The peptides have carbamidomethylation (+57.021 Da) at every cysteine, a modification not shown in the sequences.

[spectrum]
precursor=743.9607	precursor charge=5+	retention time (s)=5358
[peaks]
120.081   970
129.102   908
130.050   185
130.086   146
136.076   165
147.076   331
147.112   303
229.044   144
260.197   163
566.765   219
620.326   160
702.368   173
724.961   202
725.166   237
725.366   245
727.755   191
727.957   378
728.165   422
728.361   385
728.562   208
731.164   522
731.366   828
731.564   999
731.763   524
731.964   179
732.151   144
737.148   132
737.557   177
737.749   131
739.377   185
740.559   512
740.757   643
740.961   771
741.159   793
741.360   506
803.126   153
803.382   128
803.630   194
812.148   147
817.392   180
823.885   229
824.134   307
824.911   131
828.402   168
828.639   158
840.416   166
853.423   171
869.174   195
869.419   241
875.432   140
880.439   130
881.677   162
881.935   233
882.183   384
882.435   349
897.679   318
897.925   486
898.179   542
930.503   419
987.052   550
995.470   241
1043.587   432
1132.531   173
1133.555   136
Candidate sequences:
1. KDDNPNLPRLVRPEVDVM[Oxidation]CTAFHDNEETFLK	60%
Observed mass: 3714.767 Da
Assigned peaks: imm(F) = 120.081, y1-H2O = 129.102, y1-NH3 = 130.086, y1 = 147.112, y2 = 260.197, y9++ = 566.765, b16+++ = 620.326, b18+++ = 702.368, p-CH4SO^5 = 731.164, p-CH4SO^5 isotope = 731.366, p-CH4SO^5 2nd isotope = 731.564, p-CH4SO^5 3rd isotope = 731.763, p-NH3^5 = 740.559, p-NH3^5 isotope = 740.757, p-NH3^5 2nd isotope = 740.961, p-NH3^5 3rd isotope = 741.159, y7 = 880.439, y8 = 995.470, y9 = 1132.531

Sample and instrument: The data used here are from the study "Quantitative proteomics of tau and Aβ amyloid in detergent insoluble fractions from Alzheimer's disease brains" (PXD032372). The origin of the sample is Homo sapiens. The proteins underwent Lys-N digestion. Instrument: Orbitrap Eclipse (fragmentation by HCD).